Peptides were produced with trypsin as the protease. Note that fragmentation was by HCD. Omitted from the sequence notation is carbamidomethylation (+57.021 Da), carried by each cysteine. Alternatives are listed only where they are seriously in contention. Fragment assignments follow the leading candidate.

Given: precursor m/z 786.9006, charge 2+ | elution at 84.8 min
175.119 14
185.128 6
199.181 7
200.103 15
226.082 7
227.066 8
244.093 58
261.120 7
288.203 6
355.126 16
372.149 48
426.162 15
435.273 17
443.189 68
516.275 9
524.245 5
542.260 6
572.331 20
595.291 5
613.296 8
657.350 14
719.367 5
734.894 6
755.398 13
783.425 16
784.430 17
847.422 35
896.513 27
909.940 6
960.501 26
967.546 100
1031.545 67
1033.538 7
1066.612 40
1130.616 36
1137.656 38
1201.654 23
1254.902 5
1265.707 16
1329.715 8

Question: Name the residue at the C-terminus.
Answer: The residue is arginine (R).

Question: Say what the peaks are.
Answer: 175.119 = y1; 185.128 = int AI; 200.103 = int QA; 226.082 = b2-H2O; 227.066 = b2-NH3; 244.093 = b2; 288.203 = y2; 355.126 = b3-NH3; 372.149 = b3; 426.162 = b4-NH3; 435.273 = y3; 443.189 = b4; 516.275 = y8++; 524.245 = b5-H2O; 542.260 = b5; 572.331 = y4; 595.291 = b6-H2O; 613.296 = b6; 719.367 = y5; 783.425 = y6-CH4SO; 847.422 = y6; 896.513 = y7-CH4SO; 960.501 = y7; 967.546 = y8-CH4SO; 1031.545 = y8; 1066.612 = y9-CH4SO; 1130.616 = y9; 1137.656 = y10-CH4SO; 1201.654 = y10; 1265.707 = y11-CH4SO; 1329.715 = y11

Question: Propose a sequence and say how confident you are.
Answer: DQQAVAIQM[Oxidation]HFLR
Confidence: 99%
Competing matches: none close